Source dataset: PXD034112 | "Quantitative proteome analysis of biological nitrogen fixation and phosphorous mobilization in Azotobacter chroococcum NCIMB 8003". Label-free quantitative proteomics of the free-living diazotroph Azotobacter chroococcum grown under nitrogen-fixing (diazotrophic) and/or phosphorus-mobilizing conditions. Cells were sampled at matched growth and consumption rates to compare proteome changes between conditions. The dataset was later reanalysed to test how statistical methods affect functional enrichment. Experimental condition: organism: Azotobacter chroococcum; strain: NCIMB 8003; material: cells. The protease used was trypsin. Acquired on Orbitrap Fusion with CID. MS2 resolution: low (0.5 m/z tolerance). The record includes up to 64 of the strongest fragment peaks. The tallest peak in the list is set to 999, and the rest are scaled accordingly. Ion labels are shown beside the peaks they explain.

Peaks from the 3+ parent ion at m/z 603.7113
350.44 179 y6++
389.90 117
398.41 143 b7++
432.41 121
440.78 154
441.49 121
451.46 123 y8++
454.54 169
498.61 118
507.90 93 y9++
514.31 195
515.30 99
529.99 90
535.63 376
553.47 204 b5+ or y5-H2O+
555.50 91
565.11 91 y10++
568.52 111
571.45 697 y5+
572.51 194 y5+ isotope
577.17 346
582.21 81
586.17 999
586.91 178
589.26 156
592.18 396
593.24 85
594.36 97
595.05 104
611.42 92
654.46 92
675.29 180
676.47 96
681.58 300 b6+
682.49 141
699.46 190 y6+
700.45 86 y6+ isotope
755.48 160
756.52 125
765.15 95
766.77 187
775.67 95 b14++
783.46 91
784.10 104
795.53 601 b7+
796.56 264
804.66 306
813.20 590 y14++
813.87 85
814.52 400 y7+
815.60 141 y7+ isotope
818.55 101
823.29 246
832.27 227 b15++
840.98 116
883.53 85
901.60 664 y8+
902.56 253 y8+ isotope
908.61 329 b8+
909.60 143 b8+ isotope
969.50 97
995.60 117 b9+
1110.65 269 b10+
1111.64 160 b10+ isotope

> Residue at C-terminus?
Residue: lysine (K).

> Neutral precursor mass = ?
(m/z − 1.00728) × 3 = 1808.112 Da.

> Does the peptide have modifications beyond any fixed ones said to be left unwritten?
No reportable modification.

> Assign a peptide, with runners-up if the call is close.
ALLRVQNLSDKPLTLK
Chance of being right: 0.99
Runners-up: -

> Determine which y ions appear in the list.
y5, y6, y7, y8, y9, y10 and y14.

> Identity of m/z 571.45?
That's y5+ at m/z 571.45, in other words the last 5 residues (PLTLK), charge 1+.